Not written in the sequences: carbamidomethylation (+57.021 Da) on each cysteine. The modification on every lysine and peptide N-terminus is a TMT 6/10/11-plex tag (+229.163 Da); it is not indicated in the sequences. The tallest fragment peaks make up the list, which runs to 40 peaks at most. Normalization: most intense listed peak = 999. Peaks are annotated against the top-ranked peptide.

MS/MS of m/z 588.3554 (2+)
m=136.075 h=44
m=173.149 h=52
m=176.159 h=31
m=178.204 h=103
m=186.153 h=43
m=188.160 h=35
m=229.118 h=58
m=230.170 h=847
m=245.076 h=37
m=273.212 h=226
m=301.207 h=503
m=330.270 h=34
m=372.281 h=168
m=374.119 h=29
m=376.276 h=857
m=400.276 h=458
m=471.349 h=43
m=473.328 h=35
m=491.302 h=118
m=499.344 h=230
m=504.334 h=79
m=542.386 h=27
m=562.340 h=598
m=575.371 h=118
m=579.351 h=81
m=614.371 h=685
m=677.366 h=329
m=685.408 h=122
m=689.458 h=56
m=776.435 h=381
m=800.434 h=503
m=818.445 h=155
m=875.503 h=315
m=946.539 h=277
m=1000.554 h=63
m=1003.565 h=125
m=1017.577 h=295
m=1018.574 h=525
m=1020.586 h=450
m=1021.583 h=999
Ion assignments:
m/z 230.170: whole tag
m/z 273.212: a1+
m/z 301.207: b1+
m/z 372.281: a2+
m/z 376.276: y1+
m/z 400.276: b2+
m/z 471.349: a3+
m/z 491.302: y2+
m/z 499.344: b3+
m/z 562.340: y3+
m/z 579.351: precursor-H2O++
m/z 614.371: b4+
m/z 677.366: y4+
m/z 685.408: b5+
m/z 776.435: y5+
m/z 800.434: b6+
m/z 875.503: y6+
Call: AVVDADK (prob. 99%)
Monoisotopic mass: 1174.6963 Da
Bonds covered: 6 of 6
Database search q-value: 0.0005
Order not shown by the fragments: none

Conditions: The sample originates from Mus musculus. The sample: run type: fraction series; material: liver; genotype: Hlcs floxed; time: 24 h fasted; tmt mix: eGFP-injected control and iCre-injected Hlcs liver knockout; fraction: 14. Digestion protease: trypsin. The mass spectrometer used was Orbitrap Fusion Lumos, with HCD as the fragmentation method.